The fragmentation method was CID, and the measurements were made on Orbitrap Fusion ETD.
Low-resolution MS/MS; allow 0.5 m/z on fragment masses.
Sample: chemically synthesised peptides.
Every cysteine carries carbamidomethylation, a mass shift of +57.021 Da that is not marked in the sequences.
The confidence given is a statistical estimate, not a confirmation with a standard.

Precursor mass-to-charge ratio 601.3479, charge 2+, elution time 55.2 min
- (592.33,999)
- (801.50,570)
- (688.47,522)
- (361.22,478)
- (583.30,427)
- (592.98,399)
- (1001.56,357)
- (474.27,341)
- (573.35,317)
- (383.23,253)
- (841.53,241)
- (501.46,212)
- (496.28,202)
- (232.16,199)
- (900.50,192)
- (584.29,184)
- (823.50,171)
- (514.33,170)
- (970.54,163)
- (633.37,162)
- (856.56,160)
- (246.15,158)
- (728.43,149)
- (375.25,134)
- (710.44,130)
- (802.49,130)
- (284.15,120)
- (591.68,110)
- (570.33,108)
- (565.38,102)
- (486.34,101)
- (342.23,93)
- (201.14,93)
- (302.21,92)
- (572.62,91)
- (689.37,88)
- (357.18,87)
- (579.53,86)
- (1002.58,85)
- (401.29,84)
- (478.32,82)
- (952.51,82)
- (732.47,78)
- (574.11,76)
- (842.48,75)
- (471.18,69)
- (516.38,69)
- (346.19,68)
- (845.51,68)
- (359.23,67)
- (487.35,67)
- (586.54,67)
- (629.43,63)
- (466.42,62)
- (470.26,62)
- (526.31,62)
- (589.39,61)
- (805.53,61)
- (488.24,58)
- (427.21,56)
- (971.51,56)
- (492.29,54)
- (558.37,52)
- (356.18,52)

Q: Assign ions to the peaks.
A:
232.16: y_2
361.22: y_3
474.27: y_4
573.35: y_5
688.47: y_6
801.50: y_7
900.50: y_8
1001.56: y_9
501.46: y_9²⁺
201.14: b_2
302.21: b_3
401.29: b_4
514.33: b_5
629.43: b_6
728.43: b_7
841.53: b_8
970.54: b_9
492.29: y_9-H2O²⁺
284.15: b_3-H2O
383.23: b_4-H2O
496.28: b_5-H2O
710.44: b_7-H2O
823.50: b_8-H2O
952.51: b_9-H2O
486.34: a_5
592.33: parent-H2O²⁺
689.37: y_6+i
802.49: y_7+i
842.48: b_8+i
971.51: b_9+i
1002.58: y_9+i

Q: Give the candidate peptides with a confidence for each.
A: SLTVLDVLEGR (confidence 99%)

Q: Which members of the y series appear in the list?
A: y2, y3, y4, y5, y6, y7, y8 and y9.